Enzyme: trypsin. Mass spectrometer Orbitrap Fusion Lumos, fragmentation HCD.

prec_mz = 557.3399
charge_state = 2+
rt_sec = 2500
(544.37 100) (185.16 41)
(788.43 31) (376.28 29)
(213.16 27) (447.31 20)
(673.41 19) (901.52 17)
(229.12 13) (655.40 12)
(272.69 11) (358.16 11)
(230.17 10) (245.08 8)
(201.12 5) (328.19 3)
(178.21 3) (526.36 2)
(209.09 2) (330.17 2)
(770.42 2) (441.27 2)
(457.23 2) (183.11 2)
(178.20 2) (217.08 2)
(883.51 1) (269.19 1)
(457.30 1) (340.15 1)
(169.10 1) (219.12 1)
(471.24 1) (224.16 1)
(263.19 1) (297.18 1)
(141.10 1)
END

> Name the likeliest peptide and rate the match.
LVIDEPAK(tmt)
How sure: secure
Runners-up: none found

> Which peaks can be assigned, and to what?
y3 = 544.37; a2 = 185.16; y5 = 788.43; y1 = 376.28; b2 = 213.16; y2 = 447.31; y4 = 673.41; y6 = 901.52; int ID = 229.12; y4-H2O = 655.40; int IDE = 358.16; tag ion = 230.17; int DE = 245.08; int ID-CO = 201.12; int VID = 328.19; y3-H2O = 526.36; y5-H2O = 770.42; b4 = 441.27; int VIDE = 457.23; int DE-CO = 217.08; y6-H2O = 883.51; int IDE-H2O = 340.15; int PA = 169.10; int PA-CO = 141.10

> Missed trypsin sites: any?
None present.

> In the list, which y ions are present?
y1, y2, y3, y4, y5 and y6.

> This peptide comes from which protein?
Hepatoma-derived growth factor (Hdgf, P51859), residues 139 to 146.

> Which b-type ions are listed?
b2 and b4.